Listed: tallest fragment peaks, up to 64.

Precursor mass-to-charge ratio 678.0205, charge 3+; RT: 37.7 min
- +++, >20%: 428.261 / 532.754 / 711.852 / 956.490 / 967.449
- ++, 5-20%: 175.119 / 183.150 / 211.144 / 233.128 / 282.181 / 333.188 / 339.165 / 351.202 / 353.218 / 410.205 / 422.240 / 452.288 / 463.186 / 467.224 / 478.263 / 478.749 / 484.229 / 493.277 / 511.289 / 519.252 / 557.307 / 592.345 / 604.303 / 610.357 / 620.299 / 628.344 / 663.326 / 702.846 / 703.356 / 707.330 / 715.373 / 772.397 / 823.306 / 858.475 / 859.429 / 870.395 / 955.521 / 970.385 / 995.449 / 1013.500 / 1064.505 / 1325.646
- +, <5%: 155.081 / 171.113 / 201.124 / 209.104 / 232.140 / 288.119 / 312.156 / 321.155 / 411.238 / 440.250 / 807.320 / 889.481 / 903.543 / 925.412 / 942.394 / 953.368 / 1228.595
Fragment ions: internal PG at 155.08; internal AV at 171.11; y1 at 175.12; internal PL-CO at 183.15; internal PL at 211.14; internal APL at 282.18; internal SAE at 288.12; internal PPGS at 339.17; b4-H2O at 351.20; internal APLA at 353.22; internal PPGSA at 410.21; y4-NH3 at 411.24; b5-H2O at 422.24; y4 at 428.26; b5 at 440.25; internal PLAAV at 452.29; internal PPGSAG at 467.22; y10²⁺ at 478.75; b6-H2O at 493.28; b6 at 511.29; y5 at 557.31; b7-H2O at 592.35; b7 at 610.36; y6 at 628.34; y15²⁺ at 663.33; y16-H2O²⁺ at 702.85; y16²⁺ at 711.85; y7 at 715.37; y8 at 772.40; y9 at 859.43; y10 at 956.49; y11 at 1013.50; y14 at 1228.60; y15 at 1325.65
Match: SAPLAAVPPGSAGPSGSAEPGVR, 0.99
Mods: none; Error: +0.6 ppm; Explained intensity: 60%; From protein: Oxidoreductase (FRAAL5341, Q0REX8); Protein's organism: Frankia alni; Order not shown by the fragments: S1-A5, G10-A12, P20-V22
Probable co-eluting peptide: YMHNYNFPPYSTGETGR, charge 3, m/z 678.63; its peaks: y2 at 232.14; y3 at 333.19; y5 at 519.25; y6 at 620.30; y7 at 707.33; y8 at 870.40; y9 at 967.45; b7 at 970.39; y10 at 1064.51

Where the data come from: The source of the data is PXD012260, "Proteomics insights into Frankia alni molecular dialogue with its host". The sample originates from Frankia alni ACN14a. Recorded for this sample: strain: ACN14a. Cleaved with trypsin. The data come from Q Exactive.